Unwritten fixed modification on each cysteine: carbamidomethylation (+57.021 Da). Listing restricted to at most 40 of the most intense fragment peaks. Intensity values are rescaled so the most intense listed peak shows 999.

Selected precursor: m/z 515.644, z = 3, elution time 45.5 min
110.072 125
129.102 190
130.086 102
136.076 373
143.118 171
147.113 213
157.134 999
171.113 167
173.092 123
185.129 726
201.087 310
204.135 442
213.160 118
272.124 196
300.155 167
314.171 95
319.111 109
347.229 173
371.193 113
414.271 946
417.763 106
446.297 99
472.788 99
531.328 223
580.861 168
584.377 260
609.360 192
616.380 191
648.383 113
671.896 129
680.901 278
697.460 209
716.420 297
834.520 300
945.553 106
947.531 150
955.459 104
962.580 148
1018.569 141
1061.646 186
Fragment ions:
147.113 → y1 +K
204.135 → y2 +G
414.271 → y4 +PL
584.377 → y6 +GI
697.460 → y7 +L
834.520 → y8 +H
417.763 → y8 2+
962.580 → y9 +Q
1061.646 → y10 +V
531.328 → y10 2+
580.861 → y11 2+ +V
616.380 → y12 2+ +A
680.901 → y13 2+ +E
716.420 → y14 2+ +A
185.129 → b2 +LA
314.171 → b3 +E
1018.569 → b10
129.102 → y1-H2O
130.086 → y1-NH3
945.553 → y9-NH3
671.896 → y13-H2O 2+
157.134 → a2
143.118 → int. AV-CO
171.113 → int. AV
173.092 → int. AE-CO
201.087 → int. AE
272.124 → int. AEA
300.155 → int. EAV
371.193 → int. AEAV
110.072 → imm H
Peptide: LAEAVVQHLGIPLGK
Confidence: 99%
Lower-ranked matches: n/a
Modifications: none; Elemental formula: C71H121N19O19; Intensity explained: 84%; Bond coverage: 13 of 14; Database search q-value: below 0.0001; Species: Cupriavidus necator; Observed mass: 1543.910 Da

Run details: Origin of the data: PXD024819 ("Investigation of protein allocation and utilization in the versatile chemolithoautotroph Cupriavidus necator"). The sample derives from Cupriavidus necator H16. Recorded for this sample: strain: H16 (DSM 428); genome: GCA_000009285.2; material: whole cells; setting: chemostat steady state; medium: minimal medium, ammonium limitation (fructose carbon source); dilution rate: 0.20 per hour. Protein digestion was performed with trypsin. Spectra were acquired by HCD fragmentation; the instrument was Q Exactive HF.